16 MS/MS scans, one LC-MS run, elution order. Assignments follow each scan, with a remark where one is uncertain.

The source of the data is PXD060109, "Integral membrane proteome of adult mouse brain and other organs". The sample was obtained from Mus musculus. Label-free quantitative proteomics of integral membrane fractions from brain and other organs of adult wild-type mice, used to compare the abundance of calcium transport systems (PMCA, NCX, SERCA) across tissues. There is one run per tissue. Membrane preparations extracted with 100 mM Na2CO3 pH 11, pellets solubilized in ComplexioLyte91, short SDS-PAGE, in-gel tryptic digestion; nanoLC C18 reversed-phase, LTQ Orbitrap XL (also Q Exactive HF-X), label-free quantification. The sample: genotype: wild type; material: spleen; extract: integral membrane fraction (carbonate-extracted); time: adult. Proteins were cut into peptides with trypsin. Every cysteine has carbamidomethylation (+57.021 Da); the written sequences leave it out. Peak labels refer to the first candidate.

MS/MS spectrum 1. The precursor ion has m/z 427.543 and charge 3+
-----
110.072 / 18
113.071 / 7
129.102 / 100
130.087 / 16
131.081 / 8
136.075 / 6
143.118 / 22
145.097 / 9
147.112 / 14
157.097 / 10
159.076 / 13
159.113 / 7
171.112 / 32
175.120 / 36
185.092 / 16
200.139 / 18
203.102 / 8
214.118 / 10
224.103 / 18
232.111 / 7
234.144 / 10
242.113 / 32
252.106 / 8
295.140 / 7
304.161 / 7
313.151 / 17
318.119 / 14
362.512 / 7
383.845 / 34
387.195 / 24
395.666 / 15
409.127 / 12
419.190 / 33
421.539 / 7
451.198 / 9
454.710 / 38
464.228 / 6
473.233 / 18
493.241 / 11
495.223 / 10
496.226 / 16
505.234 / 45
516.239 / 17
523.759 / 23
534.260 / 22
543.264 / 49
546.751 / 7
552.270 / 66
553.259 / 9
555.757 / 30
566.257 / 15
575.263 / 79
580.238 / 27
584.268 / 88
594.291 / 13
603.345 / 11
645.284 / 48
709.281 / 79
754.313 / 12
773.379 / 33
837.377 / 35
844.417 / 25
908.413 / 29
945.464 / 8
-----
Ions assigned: no ion series assigned
Interpretation: no peptide assigned

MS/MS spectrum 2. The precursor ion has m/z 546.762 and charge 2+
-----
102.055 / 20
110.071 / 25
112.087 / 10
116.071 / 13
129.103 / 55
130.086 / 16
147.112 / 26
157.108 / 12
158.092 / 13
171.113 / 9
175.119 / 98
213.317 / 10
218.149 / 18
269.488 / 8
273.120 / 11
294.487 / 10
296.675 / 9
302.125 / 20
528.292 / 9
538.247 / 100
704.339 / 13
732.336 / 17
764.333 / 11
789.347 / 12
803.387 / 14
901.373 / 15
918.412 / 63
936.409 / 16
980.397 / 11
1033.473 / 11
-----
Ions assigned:
175.119 → y1 +R
789.347 → y7
936.409 → y8 +F
732.336 → b6
803.387 → b7 +A
918.412 → b8 +D
157.108 → y1-H2O
158.092 → y1-NH3
273.120 → y2-NH3
901.373 → b8-NH3
538.247 → prec-NH3^2
102.055 → E immonium
112.087 → R-NH3 immonium
Interpretation: RFNENAADR
Confidence: good
Other candidates: none in contention

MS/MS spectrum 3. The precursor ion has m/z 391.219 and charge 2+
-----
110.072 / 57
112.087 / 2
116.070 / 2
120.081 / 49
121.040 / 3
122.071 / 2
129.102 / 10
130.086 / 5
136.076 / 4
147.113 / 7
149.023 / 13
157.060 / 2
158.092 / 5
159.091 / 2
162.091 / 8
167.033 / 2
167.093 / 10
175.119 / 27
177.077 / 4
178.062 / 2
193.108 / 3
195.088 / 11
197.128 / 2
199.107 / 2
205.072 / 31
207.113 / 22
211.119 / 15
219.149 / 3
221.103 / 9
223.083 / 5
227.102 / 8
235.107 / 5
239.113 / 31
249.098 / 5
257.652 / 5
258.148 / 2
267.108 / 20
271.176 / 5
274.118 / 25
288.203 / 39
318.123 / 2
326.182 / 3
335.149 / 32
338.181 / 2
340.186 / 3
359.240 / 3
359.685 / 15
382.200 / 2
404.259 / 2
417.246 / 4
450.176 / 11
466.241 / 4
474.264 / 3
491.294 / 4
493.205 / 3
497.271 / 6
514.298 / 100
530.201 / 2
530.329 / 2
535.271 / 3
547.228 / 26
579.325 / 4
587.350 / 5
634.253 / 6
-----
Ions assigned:
175.119 → y1 +R
288.203 → y2 +L
359.240 → y3 +A
474.264 → y4 +D
587.350 → y5 +I
195.088 → b2 +GH
158.092 → y1-NH3
271.176 → y2-NH3
177.077 → b2-H2O
167.093 → a2
110.072 → H immonium
112.087 → R-NH3 immonium
Interpretation: GHIDALR
Confidence: fair
Other candidates: none in contention

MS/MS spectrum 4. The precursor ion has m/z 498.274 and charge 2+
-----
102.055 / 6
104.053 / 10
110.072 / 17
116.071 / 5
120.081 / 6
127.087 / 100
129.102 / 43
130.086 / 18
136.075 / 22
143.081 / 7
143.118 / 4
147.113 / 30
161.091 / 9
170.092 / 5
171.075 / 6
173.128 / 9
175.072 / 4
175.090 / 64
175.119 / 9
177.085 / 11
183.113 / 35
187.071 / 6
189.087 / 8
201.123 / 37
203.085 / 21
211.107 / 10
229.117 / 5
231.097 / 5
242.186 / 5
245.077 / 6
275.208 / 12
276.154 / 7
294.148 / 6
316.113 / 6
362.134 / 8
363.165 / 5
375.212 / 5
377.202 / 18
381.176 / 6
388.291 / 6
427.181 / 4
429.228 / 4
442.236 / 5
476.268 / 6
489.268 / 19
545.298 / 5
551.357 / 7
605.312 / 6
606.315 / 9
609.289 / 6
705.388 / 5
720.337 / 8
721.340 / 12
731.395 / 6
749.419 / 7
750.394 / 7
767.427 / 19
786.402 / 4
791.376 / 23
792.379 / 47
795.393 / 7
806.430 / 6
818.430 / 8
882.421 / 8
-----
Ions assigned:
147.113 → y1 +K
275.208 → y2 +K
388.291 → y3 +L
551.357 → y4 +Y
245.077 → b2 +(ac)-DS
721.340 → b6
129.102 → y1-H2O
130.086 → y1-NH3
427.181 → b4-H2O
489.268 → prec-H2O^2
136.075 → Y immonium
Interpretation: (ac)-DSLSYLKK
Confidence: fair
Other candidates: none in contention

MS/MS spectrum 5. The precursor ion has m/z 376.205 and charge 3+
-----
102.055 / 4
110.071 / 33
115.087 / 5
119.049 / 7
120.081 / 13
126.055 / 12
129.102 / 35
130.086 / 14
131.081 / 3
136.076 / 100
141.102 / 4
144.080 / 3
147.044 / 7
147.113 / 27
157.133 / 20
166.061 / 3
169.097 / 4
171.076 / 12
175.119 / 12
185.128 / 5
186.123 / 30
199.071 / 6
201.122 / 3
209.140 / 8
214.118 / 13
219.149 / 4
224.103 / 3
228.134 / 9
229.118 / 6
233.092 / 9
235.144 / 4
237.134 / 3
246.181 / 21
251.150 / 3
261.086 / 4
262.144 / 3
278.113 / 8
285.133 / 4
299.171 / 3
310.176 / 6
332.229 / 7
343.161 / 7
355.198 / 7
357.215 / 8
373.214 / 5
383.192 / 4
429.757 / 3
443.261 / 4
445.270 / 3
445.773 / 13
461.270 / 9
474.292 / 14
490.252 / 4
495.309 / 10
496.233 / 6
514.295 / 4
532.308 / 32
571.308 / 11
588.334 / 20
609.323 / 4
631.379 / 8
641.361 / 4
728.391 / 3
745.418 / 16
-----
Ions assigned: no ion series assigned
Interpretation: not identified

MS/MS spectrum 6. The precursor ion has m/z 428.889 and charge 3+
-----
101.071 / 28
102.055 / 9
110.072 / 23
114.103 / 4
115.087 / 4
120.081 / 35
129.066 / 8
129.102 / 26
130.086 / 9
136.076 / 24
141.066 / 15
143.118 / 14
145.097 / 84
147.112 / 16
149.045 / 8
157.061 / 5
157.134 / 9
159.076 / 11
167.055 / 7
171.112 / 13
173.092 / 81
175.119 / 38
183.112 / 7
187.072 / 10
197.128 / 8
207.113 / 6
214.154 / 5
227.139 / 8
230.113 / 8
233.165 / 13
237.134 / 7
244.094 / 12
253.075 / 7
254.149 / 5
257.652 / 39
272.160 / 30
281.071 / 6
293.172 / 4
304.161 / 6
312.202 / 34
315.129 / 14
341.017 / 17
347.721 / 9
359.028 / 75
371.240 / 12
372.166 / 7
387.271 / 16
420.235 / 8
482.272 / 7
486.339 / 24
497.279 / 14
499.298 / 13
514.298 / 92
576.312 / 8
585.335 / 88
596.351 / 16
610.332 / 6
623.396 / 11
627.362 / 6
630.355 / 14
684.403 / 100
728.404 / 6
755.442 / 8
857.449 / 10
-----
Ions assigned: no ion series assigned
Interpretation: unknown
Part of the spectrum fits: TAVAPIER/2 at m/z 428.75, with b2 173.092, y1 175.119, b3 272.160, y2 304.161, y4 514.298, y5 585.335, y6 684.403, y7 755.442

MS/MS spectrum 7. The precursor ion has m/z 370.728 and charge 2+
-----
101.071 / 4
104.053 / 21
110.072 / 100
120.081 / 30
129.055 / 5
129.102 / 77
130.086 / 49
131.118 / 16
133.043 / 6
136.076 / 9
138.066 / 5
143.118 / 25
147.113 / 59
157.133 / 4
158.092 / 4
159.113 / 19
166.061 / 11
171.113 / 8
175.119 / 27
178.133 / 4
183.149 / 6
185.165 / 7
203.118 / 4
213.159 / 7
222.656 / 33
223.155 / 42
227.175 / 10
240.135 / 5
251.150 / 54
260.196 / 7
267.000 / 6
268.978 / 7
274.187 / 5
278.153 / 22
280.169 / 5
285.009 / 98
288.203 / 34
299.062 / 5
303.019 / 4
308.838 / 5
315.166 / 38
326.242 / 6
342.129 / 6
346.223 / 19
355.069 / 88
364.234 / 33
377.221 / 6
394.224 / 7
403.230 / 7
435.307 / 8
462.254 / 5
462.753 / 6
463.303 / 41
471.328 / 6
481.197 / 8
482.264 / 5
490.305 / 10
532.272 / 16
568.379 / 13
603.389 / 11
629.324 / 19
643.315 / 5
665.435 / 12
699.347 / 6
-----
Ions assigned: no ion series assigned
Interpretation: unassigned

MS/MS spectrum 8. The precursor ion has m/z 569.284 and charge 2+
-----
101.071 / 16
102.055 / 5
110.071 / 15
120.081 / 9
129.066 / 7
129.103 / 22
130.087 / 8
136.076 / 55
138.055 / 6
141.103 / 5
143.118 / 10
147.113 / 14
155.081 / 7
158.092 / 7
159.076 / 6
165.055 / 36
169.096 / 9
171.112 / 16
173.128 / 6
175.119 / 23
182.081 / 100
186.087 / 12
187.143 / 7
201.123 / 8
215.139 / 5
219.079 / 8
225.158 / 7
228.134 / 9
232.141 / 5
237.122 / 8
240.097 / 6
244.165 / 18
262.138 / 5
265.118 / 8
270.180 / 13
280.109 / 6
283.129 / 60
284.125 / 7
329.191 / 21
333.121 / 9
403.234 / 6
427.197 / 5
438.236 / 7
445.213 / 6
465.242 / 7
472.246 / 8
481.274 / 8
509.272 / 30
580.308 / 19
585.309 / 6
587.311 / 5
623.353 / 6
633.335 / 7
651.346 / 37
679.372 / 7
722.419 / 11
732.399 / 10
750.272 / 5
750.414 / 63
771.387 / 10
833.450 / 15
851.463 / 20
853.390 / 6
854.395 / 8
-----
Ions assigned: no ion series assigned
Interpretation: no confident match

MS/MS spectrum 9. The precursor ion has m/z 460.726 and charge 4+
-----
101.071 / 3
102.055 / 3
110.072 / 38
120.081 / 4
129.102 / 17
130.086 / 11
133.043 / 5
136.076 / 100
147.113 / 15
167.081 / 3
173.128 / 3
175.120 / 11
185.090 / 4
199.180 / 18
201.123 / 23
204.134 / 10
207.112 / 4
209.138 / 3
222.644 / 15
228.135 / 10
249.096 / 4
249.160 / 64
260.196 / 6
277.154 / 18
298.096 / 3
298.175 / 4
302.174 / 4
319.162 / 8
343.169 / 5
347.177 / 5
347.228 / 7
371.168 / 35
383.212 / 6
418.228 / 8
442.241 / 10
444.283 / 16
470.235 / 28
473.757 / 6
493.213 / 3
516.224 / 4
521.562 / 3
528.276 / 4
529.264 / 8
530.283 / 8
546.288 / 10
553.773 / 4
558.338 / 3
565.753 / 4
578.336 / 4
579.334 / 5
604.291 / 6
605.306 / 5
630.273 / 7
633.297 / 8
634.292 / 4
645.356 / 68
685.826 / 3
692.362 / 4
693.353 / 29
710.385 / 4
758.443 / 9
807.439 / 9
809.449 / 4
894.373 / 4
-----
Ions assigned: no ion series assigned
Interpretation: no reliable match

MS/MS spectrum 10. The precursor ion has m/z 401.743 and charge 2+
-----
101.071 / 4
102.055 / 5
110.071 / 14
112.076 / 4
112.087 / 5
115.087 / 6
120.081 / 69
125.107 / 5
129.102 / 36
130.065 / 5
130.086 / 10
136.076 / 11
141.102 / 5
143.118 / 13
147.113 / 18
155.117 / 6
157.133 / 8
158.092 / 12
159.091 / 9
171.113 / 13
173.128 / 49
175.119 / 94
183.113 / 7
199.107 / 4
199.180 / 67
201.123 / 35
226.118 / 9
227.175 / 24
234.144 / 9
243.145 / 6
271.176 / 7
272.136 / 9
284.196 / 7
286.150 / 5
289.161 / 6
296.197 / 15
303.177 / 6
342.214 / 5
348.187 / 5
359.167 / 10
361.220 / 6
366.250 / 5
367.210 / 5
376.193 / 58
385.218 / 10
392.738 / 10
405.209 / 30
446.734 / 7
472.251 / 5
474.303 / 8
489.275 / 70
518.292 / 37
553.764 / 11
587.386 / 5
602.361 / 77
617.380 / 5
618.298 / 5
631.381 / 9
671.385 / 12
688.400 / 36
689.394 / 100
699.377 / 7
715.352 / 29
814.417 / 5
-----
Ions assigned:
175.119 → y1 +R
289.161 → y2 +N
376.193 → y3 +S
489.275 → y4 +I
602.361 → y5 +L
689.394 → y6 +S
201.123 → b2 +LS
158.092 → y1-NH3
272.136 → y2-NH3
359.167 → y3-NH3
472.251 → y4-NH3
671.385 → y6-H2O
183.113 → b2-H2O
296.197 → b3-H2O
173.128 → a2
392.738 → prec-H2O^2
199.180 → LI-CO internal
227.175 → LI internal
112.087 → R-NH3 immonium
Interpretation: LSLISNR
Confidence: firm
Other candidates: none in contention

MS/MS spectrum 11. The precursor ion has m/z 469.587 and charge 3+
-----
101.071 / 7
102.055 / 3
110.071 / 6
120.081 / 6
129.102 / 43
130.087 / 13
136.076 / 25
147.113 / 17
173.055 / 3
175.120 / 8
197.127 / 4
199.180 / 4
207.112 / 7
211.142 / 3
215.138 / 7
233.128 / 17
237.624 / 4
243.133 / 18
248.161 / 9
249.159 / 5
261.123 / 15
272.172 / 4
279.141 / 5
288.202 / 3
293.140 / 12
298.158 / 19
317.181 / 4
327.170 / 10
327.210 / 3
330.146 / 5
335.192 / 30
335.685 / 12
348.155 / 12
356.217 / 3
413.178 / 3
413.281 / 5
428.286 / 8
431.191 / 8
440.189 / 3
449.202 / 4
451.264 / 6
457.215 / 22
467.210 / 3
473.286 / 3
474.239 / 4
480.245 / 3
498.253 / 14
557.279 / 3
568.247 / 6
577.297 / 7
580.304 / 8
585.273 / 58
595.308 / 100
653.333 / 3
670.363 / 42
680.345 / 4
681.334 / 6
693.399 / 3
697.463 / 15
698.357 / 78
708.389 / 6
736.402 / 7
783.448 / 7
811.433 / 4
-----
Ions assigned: no ion series assigned
Interpretation: no confident match

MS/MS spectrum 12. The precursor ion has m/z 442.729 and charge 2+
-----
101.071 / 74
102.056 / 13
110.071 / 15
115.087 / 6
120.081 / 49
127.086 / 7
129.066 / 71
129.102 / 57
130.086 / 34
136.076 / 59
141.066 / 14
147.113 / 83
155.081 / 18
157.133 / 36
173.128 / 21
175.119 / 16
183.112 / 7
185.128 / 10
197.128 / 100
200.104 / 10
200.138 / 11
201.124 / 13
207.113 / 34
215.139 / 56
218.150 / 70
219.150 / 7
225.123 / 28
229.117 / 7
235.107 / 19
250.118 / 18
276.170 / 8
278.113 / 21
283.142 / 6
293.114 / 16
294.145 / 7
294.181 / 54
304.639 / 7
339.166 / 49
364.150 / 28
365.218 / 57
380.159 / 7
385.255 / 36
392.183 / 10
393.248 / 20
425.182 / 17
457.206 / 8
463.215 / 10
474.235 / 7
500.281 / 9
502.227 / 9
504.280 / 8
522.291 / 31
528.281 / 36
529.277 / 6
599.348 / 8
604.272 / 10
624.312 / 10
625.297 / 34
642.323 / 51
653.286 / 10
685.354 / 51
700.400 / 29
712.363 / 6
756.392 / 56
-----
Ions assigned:
147.113 → y1 +K
294.181 → y2 +F
393.248 → y3 +V
522.291 → y4 +E
685.354 → y5 +Y
756.392 → y6 +A
129.066 → b2 +GA
200.104 → b3 +A
129.102 → y1-H2O
130.086 → y1-NH3
276.170 → y2-H2O
504.280 → y4-H2O
101.071 → a2
364.150 → AYE internal
392.183 → YEV internal
463.215 → AYEV internal
102.056 → E immonium
120.081 → F immonium
136.076 → Y immonium
Interpretation: GAAYEVFK
Confidence: good
Other candidates: none in contention

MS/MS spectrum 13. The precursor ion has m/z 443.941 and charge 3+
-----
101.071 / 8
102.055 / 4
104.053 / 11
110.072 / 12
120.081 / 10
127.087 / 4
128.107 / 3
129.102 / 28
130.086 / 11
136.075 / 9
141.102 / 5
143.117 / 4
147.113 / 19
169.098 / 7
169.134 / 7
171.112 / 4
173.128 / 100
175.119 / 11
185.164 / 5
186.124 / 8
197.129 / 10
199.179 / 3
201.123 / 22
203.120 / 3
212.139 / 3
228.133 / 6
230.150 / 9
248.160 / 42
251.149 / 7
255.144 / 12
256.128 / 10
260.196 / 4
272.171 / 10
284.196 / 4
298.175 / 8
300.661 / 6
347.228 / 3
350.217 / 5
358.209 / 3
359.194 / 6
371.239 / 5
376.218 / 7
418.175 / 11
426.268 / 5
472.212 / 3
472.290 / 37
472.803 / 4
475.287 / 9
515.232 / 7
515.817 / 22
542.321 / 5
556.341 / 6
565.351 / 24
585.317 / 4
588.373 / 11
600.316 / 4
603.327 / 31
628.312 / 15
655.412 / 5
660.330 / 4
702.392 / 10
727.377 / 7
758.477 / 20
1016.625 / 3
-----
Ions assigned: no ion series assigned
Interpretation: no peptide assigned
Part of the spectrum fits: KCEPIVMTVPR/3 at m/z 443.91, with y1 175.119, y2 272.171, y3 371.239, b3 418.175, y4 472.290, b4 515.232, y5 603.327, b5 628.312, y6 702.392, b6 727.377

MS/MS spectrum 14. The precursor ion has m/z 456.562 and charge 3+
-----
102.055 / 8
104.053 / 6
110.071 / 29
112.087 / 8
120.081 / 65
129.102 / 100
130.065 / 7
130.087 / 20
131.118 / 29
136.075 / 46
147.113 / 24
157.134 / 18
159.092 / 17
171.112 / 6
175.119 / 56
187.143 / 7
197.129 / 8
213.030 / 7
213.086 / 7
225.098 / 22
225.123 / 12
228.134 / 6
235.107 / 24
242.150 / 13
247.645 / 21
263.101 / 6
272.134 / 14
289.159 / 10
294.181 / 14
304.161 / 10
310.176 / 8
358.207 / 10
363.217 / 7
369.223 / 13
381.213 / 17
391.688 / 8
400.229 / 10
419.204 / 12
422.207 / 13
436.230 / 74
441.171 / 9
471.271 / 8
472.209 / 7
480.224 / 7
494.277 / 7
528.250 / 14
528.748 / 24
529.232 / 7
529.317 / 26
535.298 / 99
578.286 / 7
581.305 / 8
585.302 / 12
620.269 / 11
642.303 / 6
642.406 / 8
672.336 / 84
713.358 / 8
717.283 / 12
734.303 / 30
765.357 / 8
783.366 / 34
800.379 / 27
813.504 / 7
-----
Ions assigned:
175.119 → y1 +R
289.159 → y2 +N
436.230 → y3 +F
535.298 → y4 +V
263.101 → b2 +DF
620.269 → b5 +KDN
734.303 → b6 +N
272.134 → y2-NH3
419.204 → y3-NH3
717.283 → b6-NH3
235.107 → a2
112.087 → R-NH3 immonium
120.081 → F immonium
Interpretation: DFKDNNVVFNR
Confidence: firm
Other candidates: none in contention

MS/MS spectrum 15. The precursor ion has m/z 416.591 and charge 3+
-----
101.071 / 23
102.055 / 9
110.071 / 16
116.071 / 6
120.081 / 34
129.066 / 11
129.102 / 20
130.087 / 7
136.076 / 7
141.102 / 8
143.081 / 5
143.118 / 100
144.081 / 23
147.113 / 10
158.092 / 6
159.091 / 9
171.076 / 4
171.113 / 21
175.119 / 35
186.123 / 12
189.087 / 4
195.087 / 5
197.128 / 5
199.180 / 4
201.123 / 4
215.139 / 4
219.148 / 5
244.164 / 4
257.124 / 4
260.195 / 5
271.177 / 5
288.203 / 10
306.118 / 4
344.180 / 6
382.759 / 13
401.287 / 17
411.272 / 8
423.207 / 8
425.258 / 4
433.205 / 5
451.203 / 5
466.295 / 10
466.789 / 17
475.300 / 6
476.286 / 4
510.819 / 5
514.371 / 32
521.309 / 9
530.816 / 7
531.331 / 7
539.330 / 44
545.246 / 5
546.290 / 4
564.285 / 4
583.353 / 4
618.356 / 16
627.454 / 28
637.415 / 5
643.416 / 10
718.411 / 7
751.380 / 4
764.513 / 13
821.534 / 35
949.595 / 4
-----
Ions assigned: no ion series assigned
Interpretation: unassigned

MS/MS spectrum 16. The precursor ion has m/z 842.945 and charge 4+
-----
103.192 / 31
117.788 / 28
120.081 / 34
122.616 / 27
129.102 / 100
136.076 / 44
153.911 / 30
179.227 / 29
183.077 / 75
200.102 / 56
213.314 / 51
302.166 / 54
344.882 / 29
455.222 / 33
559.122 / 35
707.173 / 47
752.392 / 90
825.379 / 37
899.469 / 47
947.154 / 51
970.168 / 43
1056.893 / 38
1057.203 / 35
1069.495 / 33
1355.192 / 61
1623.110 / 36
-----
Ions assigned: no ion series assigned
Interpretation: not identified